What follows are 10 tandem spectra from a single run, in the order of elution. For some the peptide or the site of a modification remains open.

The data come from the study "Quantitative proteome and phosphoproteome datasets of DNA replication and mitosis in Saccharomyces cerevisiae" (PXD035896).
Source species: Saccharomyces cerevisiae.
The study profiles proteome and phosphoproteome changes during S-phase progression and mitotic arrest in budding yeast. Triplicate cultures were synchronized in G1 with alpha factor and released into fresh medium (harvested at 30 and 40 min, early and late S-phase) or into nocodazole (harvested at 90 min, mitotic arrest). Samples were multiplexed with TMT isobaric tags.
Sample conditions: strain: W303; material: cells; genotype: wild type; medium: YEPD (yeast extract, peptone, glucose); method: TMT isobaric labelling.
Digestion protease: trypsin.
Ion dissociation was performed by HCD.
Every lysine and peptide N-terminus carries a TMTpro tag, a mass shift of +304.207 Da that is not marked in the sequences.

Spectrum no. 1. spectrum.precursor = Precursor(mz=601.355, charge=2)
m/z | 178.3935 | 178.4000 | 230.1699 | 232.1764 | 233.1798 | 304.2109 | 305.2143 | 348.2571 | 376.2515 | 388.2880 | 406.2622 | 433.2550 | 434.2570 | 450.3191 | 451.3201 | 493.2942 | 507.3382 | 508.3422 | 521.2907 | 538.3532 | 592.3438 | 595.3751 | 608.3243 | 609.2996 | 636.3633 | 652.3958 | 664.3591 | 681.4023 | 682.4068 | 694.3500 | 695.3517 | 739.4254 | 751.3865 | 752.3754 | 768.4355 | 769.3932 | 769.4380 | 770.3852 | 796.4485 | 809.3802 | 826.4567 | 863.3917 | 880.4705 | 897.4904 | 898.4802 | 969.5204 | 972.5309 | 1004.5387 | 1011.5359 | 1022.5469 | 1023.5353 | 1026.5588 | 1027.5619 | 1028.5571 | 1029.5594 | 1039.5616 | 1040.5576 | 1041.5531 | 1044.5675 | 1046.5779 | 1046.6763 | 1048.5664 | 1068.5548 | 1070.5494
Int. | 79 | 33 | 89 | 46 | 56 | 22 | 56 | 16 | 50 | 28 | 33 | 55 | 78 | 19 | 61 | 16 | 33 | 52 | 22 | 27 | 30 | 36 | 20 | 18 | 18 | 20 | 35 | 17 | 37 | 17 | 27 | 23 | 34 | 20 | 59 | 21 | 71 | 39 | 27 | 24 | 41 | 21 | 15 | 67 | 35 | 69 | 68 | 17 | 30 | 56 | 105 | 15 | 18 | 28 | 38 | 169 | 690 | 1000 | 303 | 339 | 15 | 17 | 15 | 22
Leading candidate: TSGSGGK (low)
Identified fragments:
ion	m/z
cleaved tag	305.2143
b1	406.2622
y1	451.3201
b2	493.2942
y2	508.3422
y4	652.3958
b6	751.3865
y6	796.4485

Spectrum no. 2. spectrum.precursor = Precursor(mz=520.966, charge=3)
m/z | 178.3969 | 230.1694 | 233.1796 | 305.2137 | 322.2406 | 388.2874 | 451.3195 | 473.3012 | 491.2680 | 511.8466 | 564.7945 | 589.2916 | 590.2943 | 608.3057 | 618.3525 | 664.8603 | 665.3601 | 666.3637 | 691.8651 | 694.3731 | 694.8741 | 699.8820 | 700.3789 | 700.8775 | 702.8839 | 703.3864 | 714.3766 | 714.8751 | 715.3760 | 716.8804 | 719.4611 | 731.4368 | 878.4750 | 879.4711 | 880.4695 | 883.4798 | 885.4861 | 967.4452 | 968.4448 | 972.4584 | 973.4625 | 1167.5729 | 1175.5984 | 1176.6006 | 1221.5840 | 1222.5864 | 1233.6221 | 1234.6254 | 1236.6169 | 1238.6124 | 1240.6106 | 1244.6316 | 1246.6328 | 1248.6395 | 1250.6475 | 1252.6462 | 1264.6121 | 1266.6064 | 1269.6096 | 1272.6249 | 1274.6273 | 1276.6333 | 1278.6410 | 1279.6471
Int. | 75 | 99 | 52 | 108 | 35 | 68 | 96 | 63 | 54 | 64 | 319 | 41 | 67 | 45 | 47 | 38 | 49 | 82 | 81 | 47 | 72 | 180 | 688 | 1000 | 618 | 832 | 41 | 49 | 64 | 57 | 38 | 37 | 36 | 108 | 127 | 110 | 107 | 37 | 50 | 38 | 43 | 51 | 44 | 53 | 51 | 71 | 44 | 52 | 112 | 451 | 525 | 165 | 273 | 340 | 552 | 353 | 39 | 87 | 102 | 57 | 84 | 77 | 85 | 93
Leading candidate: no confident match

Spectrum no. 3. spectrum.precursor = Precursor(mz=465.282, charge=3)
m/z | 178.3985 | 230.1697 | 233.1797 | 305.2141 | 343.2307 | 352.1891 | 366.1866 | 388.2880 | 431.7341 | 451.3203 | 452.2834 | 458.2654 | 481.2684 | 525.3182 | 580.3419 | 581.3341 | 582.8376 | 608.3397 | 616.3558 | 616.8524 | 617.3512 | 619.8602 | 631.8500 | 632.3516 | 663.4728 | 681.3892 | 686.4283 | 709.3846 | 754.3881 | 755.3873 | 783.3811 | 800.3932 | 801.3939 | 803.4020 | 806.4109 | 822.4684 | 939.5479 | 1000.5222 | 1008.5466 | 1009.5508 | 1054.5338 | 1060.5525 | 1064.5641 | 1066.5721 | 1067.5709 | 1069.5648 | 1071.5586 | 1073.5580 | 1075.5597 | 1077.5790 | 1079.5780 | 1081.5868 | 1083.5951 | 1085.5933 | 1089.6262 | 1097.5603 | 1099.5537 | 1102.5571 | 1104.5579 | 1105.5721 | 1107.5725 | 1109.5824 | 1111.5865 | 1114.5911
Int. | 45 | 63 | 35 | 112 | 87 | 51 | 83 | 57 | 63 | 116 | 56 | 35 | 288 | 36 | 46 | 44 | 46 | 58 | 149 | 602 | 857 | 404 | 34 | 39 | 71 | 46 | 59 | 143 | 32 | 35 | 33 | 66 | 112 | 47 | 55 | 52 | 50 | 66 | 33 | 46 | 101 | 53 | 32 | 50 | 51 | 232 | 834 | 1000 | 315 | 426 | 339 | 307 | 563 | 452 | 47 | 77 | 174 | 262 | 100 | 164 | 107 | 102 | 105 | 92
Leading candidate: unassigned

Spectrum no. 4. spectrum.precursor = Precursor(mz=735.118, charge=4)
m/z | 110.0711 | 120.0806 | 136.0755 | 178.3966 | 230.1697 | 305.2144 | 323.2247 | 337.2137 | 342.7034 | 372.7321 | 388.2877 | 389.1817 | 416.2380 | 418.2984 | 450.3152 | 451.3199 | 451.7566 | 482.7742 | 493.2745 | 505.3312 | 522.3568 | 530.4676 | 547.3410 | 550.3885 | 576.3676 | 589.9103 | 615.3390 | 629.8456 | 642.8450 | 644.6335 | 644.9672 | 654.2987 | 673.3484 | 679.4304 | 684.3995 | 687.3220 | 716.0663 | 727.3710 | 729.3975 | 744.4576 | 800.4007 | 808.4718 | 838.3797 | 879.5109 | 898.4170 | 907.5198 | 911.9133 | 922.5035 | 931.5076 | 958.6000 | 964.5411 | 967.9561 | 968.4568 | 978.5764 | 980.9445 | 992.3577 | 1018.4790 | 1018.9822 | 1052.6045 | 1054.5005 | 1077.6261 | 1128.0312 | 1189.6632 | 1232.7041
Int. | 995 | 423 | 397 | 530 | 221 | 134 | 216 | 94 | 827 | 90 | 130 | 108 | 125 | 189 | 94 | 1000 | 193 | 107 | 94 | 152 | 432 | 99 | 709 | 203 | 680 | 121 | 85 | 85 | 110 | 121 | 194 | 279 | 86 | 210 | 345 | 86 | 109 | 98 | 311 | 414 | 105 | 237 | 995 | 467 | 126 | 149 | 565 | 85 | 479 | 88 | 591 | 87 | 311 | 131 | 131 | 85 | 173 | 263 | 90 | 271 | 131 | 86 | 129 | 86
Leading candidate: LEHFATGYDAEDFHVAEEVK with a sodium ion in place of a proton (+21.982 Da); the site is not settled (fairly high)
From protein: DNA-directed RNA polymerase I subunit RPA34 (RPA34, P47006)
Identified fragments:
ion	m/z
H immonium	110.0711
F immonium	120.0806
Y immonium	136.0755
cleaved tag	305.2144
b3++	342.7034
b4++	416.2380
b1	418.2984
y1	451.3199
b5++	451.7566
b6-H2O++	493.2745
b2	547.3410
y2	550.3885
y3	679.4304
b3	684.3995
y11++	800.4007
y4	808.4718
b12++	838.3797
y5	879.5109
b13++	911.9133
y14++	967.9561
y6	978.5764
y15++	1018.4790
y15++ M+1	1018.9822

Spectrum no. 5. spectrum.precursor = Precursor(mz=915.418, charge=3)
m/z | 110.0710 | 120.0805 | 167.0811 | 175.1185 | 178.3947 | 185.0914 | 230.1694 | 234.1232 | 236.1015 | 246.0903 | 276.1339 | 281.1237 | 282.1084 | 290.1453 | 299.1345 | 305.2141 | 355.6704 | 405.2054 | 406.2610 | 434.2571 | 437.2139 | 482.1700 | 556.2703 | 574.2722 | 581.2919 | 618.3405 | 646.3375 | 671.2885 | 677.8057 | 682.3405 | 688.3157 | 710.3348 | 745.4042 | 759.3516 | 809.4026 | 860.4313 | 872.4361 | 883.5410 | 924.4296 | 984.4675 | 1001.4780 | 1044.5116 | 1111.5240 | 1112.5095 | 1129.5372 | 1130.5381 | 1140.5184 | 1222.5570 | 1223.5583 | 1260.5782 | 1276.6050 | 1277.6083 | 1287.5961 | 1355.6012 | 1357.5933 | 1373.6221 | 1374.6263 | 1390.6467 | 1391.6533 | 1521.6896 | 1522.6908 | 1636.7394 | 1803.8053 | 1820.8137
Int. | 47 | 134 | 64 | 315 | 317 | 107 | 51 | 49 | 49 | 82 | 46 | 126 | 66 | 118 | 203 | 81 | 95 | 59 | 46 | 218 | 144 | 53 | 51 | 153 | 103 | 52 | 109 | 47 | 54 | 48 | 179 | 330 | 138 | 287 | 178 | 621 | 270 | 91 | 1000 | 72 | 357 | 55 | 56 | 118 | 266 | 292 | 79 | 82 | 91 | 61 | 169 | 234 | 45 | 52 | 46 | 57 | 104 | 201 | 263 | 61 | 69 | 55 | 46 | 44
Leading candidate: EM(+15.99)EVDPSNMNFQELANHFDR picked at isotope +1 (fairly high)
Modified residues: oxidation on M2 | Bond coverage: 17 of 19 | From protein: Large ribosomal subunit protein mL53 (MRPL44, P19956)
Identified fragments:
ion	m/z
H immonium	110.0710
F immonium	120.0805
int(PS-H2O)	167.0811
y1	175.1185
int(PS)	185.0914
int(NM)	246.0903
int(FQ)	276.1339
int(PSN-H2O)	281.1237
y2	290.1453
int(PSN)	299.1345
cleaved tag	305.2141
a1	406.2610
b1	434.2571
y3	437.2139
y4	574.2722
b2	581.2919
b3-CH4SO	646.3375
y5-NH3	671.2885
a3	682.3405
y5	688.3157
b3	710.3348
b4-CH4SO	745.4042
y6	759.3516
b4	809.4026
b5-CH4SO	860.4313
y7	872.4361
b5	924.4296
y8	1001.4780
b7-CH4SO	1044.5116
y9-H2O	1111.5240
y9-NH3	1112.5095
y9	1129.5372
y9 M+1	1130.5381
b8	1222.5570
b8 M+1	1223.5583
y10	1276.6050
y10 M+1	1277.6083
y11-NH3	1373.6221
y11-NH3 M+1	1374.6263
y11	1390.6467
y11 M+1	1391.6533
y12	1521.6896
y12 M+1	1522.6908

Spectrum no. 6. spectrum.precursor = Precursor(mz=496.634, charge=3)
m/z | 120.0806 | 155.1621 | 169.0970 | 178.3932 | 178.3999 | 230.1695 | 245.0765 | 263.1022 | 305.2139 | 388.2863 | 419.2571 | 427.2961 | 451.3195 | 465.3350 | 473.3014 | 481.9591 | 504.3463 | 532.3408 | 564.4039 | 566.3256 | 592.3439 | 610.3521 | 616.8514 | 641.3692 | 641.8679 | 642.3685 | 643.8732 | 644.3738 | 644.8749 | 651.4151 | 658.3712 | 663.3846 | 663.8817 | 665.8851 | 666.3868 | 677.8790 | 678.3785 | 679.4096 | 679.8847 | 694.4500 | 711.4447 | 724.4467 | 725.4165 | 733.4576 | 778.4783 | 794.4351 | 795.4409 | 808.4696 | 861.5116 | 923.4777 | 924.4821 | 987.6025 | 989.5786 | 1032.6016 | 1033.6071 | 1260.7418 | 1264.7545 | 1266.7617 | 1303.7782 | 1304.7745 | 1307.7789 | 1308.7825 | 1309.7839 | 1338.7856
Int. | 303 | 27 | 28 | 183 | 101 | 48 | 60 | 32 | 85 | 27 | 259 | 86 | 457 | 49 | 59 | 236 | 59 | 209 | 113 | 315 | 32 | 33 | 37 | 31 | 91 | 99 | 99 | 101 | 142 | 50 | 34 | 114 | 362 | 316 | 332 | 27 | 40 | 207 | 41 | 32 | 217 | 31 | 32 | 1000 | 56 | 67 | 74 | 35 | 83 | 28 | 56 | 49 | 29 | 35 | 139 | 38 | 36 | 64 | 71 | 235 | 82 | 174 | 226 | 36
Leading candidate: NLFDELK picked at isotope +1 (fairly high)
Modified residues: only the fixed ones | Bond coverage: 6 of 6 | From protein: H/ACA ribonucleoprotein complex non-core subunit NAF1 (NAF1, P53919)
Identified fragments:
ion	m/z
F immonium	120.0806
cleaved tag	305.2139
b1	419.2571
y1	451.3195
a2	504.3463
b2	532.3408
y2	564.4039
a3	651.4151
b3	679.4096
b4	794.4351
b4 M+1	795.4409
y4	808.4696
b5	923.4777
b5 M+1	924.4821

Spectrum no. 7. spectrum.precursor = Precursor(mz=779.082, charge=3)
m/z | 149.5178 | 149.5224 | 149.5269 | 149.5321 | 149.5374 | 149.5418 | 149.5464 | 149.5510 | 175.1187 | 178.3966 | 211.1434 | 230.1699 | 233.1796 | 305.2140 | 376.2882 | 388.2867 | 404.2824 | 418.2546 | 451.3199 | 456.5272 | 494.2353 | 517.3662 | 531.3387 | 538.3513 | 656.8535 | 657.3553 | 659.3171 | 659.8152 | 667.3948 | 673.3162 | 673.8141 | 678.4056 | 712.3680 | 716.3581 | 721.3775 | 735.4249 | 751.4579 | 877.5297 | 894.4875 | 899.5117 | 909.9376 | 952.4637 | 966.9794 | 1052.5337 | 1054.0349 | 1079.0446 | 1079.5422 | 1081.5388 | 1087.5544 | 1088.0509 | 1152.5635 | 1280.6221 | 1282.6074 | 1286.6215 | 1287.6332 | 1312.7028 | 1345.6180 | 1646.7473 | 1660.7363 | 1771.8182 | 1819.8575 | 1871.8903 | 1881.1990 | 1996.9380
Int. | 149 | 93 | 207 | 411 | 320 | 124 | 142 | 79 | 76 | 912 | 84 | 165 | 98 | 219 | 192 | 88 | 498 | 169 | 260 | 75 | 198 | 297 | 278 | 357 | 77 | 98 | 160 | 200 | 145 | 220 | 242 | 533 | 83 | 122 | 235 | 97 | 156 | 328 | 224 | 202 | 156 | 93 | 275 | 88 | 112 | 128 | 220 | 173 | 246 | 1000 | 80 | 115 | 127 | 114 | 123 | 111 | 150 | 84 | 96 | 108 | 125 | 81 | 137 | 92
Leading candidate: VIFDDEGNEIPLESK plus a sodium ion in place of a proton (+21.982 Da), site not determined (fairly high)
From protein: Ribosomal RNA-processing protein 14 (RRP14, P36080)
Identified fragments:
ion	m/z
cleaved tag	305.2140
a1	376.2882
b1	404.2824
y1	451.3199
b2	517.3662
y2	538.3513
y9++	656.8535
y9++ M+1	657.3553
y3	667.3948
y10-H2O++	712.3680
y10++	721.3775
y5	877.5297
b5	894.4875
y13++	909.9376
y9	1312.7028
b9	1345.6180

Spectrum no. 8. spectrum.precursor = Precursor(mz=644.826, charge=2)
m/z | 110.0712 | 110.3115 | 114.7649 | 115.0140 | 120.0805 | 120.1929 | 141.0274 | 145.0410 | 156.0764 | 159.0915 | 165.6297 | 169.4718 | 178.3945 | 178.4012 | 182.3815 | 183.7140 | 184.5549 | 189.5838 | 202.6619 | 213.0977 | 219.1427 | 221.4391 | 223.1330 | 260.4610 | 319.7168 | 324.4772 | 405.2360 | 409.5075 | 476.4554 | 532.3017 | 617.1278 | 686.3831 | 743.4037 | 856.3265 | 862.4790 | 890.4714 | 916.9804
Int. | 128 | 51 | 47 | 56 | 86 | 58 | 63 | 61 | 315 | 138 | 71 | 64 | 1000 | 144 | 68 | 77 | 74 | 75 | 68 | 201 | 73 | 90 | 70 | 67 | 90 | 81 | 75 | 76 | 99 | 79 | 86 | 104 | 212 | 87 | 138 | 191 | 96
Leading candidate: SFFGFWGH (high)
Modified residues: only the fixed ones | Bond coverage: 5 of 7 | From protein: Uncharacterized protein YML037C (YML037C, Q03703)
Identified fragments:
ion	m/z
H immonium	110.0712
F immonium	120.0805
y1	156.0764
W immonium	159.0915
y2	213.0977
b3	686.3831
b4	743.4037
a5	862.4790
b5	890.4714

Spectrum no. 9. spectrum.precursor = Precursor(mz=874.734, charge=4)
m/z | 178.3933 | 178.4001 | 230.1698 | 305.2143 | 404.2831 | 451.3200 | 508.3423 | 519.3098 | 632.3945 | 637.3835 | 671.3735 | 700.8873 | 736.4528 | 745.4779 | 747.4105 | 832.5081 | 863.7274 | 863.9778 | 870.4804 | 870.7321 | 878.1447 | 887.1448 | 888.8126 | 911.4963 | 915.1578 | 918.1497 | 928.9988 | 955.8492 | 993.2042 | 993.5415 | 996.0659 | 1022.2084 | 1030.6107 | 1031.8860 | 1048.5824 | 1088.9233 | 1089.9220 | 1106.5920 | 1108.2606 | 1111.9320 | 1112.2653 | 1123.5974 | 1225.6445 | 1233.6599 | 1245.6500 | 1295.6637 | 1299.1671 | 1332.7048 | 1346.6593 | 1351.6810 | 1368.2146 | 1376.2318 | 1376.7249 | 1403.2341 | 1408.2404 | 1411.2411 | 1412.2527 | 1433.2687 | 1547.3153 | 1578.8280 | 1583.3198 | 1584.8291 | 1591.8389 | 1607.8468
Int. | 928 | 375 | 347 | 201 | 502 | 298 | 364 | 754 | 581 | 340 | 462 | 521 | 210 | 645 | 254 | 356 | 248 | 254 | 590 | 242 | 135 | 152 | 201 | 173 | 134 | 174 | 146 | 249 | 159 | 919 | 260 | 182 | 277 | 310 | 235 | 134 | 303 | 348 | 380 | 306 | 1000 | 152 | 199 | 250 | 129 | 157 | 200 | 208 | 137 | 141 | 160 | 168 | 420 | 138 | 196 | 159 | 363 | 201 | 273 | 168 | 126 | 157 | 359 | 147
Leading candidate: none found

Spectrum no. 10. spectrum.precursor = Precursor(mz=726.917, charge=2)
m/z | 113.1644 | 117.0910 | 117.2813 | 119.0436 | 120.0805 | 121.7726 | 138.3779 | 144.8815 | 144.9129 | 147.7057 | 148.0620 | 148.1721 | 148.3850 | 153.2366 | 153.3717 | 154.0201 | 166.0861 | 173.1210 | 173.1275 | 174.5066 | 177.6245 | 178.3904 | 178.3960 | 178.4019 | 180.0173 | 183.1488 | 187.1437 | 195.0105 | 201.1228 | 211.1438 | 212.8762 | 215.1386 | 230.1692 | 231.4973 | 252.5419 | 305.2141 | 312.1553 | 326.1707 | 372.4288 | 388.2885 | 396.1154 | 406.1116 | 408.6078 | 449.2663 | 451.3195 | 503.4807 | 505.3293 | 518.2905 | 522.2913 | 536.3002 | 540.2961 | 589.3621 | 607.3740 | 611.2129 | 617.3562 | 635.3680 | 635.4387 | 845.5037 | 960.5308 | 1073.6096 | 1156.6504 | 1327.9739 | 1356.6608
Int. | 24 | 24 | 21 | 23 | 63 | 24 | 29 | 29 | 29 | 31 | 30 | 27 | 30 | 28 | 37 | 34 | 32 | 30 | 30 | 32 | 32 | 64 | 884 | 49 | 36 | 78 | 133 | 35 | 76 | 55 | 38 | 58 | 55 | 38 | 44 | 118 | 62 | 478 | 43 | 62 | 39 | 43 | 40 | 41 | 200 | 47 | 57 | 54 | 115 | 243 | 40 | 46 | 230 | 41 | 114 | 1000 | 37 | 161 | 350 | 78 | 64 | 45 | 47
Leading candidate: GSSVPLDLTLF (high)
Modified residues: only the fixed ones | Bond coverage: 7 of 10 | From protein: Verprolin (VRP1, P37370)
Identified fragments:
ion	m/z
F immonium	120.0805
y1	166.0861
cleaved tag	305.2141
int(PLD)	326.1707
b2	449.2663
b3-H2O	518.2905
b3	536.3002
a4	607.3740
b4-H2O	617.3562
b4	635.3680
b6	845.5037
b7	960.5308
b8	1073.6096
b9-H2O	1156.6504